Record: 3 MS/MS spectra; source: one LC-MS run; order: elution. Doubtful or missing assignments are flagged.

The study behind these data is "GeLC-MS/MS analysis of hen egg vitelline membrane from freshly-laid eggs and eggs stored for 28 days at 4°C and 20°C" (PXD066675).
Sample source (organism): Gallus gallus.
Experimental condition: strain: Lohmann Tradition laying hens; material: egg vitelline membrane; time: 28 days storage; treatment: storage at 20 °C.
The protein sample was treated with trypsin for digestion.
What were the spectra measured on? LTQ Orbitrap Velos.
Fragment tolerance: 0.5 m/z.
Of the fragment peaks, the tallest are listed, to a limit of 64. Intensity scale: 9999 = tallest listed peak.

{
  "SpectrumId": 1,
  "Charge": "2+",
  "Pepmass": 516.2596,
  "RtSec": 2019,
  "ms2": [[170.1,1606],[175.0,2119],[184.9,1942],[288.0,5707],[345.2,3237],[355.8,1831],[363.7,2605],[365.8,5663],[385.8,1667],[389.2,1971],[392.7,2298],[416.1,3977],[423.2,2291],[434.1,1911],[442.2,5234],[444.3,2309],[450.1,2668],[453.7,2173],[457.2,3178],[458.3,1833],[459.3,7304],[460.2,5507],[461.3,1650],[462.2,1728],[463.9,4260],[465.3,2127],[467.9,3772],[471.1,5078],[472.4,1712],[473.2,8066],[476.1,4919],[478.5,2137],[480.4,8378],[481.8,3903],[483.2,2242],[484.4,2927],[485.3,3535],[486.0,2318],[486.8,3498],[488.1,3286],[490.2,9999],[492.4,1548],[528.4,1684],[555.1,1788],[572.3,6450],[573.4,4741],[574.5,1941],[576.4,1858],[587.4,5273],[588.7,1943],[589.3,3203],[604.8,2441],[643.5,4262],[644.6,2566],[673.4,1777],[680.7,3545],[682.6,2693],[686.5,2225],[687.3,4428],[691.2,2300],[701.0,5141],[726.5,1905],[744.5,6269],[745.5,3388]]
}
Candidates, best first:
1. [Carbamidomethyl]-DDTALNGIR (weak, 40%)
2. DD[Carbamidomethyl]TALNGIR (very weak, 15%)
3. D[Carbamidomethyl]DTALNGIR (very weak, 15%)
Ion assignments (first sequence): 175.0 is y1; 288.0 is b2 or y2; 345.2 is y3; 389.2 is b3; 459.3 is y4; 572.3 is y5; 643.5 is y6; 687.3 is b6; 726.5 is y7-H2O or b7-H2O; 744.5 is y7; 745.5 is y7 isotope

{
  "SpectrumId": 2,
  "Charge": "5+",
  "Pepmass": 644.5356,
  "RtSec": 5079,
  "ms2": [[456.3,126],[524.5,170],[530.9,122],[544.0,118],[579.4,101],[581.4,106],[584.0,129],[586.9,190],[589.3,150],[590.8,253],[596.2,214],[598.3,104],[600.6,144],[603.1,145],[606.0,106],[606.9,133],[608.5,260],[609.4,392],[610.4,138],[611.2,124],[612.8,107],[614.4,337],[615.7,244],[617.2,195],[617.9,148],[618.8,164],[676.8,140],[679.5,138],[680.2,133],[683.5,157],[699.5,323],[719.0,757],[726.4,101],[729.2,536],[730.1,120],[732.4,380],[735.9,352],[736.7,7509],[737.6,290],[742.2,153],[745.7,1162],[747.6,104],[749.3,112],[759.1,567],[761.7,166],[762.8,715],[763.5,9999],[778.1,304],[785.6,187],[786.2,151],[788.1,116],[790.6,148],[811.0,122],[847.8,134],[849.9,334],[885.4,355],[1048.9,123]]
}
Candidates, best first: no peptide assigned

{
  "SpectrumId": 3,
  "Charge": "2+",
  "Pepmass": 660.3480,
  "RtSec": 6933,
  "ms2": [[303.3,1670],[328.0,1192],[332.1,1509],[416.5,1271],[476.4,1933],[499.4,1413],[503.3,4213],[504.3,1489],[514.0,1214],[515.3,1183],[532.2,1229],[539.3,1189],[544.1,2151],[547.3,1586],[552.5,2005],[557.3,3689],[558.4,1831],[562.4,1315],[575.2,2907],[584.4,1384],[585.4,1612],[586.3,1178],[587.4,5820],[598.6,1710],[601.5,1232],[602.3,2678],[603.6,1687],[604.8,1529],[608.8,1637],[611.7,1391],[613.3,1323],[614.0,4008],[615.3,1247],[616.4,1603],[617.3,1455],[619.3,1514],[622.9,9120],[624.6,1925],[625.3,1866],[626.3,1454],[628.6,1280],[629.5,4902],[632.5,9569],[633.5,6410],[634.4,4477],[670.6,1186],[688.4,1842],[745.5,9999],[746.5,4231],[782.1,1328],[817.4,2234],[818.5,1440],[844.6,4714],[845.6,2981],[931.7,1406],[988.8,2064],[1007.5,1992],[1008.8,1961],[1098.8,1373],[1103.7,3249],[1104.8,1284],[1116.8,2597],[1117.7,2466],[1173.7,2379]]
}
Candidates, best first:
1. CLDGSVIESLVGK (very strong, 99%)
Ion assignments: 303.3 is y3; 332.1 is b3; 416.5 is y4; 476.4 is b5; 503.3 is y5; 504.3 is y5 isotope; 552.5 is y11++; 557.3 is b6-H2O; 558.4 is b6-H2O isotope; 575.2 is b6; 632.5 is y6; 688.4 is b7; 745.5 is y7; 746.5 is y7 isotope; 817.4 is b8; 818.5 is b8 isotope; 844.6 is y8; 845.6 is y8 isotope; 931.7 is y9; 988.8 is y10; 1103.7 is y11; 1104.8 is y11 isotope; 1116.8 is b11; 1173.7 is b12